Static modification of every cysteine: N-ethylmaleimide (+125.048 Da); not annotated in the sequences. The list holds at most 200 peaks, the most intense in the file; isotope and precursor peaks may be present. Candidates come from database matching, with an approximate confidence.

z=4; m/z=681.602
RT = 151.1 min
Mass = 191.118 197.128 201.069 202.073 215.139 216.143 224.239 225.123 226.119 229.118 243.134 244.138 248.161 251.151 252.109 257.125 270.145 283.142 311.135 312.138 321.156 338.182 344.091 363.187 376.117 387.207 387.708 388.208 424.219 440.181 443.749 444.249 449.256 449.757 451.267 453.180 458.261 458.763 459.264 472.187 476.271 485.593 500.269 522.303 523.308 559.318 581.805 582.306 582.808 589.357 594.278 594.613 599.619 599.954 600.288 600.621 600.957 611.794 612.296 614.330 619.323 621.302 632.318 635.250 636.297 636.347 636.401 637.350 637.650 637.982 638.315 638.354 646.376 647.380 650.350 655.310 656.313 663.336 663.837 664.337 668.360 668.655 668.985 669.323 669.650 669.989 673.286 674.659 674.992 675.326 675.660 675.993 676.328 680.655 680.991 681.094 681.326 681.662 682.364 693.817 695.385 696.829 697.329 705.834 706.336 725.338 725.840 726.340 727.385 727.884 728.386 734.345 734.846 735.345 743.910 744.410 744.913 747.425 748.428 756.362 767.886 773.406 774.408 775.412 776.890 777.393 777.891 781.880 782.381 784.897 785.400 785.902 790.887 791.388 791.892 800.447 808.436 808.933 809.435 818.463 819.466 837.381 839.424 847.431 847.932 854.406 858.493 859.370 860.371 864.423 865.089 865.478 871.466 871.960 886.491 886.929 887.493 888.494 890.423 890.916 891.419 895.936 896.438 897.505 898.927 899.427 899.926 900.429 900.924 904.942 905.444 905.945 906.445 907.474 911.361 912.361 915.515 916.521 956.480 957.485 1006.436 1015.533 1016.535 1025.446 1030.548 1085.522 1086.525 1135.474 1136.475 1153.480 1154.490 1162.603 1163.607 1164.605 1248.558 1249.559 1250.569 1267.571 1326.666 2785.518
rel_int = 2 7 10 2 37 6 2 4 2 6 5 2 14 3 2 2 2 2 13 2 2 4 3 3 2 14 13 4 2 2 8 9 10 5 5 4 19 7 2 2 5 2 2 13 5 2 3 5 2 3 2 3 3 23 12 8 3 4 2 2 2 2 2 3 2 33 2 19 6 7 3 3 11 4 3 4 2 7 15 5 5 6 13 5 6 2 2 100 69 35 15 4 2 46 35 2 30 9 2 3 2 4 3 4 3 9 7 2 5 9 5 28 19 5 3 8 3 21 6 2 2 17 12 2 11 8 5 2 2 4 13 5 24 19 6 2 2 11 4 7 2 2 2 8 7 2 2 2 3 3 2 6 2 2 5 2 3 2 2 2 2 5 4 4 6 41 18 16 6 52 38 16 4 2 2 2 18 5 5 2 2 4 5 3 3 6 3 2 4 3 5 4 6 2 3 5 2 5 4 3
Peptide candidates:
* RIDAENGSIEHSTGILDPATGLIDTK | firm, 99%
Chemical formula: C115H191N33O43 | Theoretical neutral mass: 2722.3774 Da | Protein match: Protein 4.1 homolog (cora, Q9V8R9) | Location: 797-822 | Protein's organism: Drosophila melanogaster | Precursor neutral mass: 2722.379 Da | Order not shown by the fragments: R1-G7, S8-I9, T25-K26
Explained peaks:
* 248.161 = y2
* 270.145 = PAT internal
* 363.187 = y3
* 449.256 = y9-H2O++
* 449.757 = y9-H2O++ isotope
* 458.261 = y9++
* 458.763 = y9++ isotope
* 459.264 = y9++ 2nd isotope
* 476.271 = y4
* 589.357 = y5
* 611.794 = b11++
* 612.296 = b11++ isotope
* 646.376 = y6
* 647.380 = y6 isotope
* 655.310 = b12++
* 696.829 = b13-H2O++
* 697.329 = b13-H2O++ isotope
* 705.834 = b13++
* 706.336 = b13++ isotope
* 725.338 = b14-H2O++
* 725.840 = b14-H2O++ isotope
* 726.340 = b14-H2O++ 2nd isotope
* 734.345 = b14++
* 734.846 = b14++ isotope
* 735.345 = b14++ 2nd isotope
* 747.425 = y7
* 748.428 = y7 isotope
* 756.362 = b7
* 781.880 = b15-H2O++
* 782.381 = b15-NH3++
* 790.887 = b15++
* 791.388 = b15++ isotope
* 791.892 = b15++ 2nd isotope
* 800.447 = y8-H2O
* 818.463 = y8
* 819.466 = y8 isotope
* 847.431 = b16++
* 847.932 = b16++ isotope
* 895.936 = b17-H2O++
* 896.438 = b17-H2O++ isotope
* 897.505 = y9-H2O
* 904.942 = b17++
* 905.444 = b17++ isotope
* 905.945 = b17++ 2nd isotope
* 906.445 = b17++ 3rd isotope
* 915.515 = y9
* 916.521 = y9 isotope
* 956.480 = b9
* 957.485 = b9 isotope
* 1030.548 = y10
* 1085.522 = b10
* 1086.525 = b10 isotope
Probably co-isolated: EICDKYFELHNAIYR [z=3] - b2 243.134, y2 338.182, y3 451.267, y4 522.303, y5 636.347, y6 773.406, y7 886.491, y8 1015.533, b8 1153.480, y9 1162.603

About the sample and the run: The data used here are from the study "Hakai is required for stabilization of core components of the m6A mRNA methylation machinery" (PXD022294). Sample: Drosophila melanogaster. Sample details: strain: S2R+; material: cells; genotype: control knockdown (lacZ dsRNA). The proteins underwent trypsin digestion. Data were collected with HCD fragmentation on Q Exactive Plus.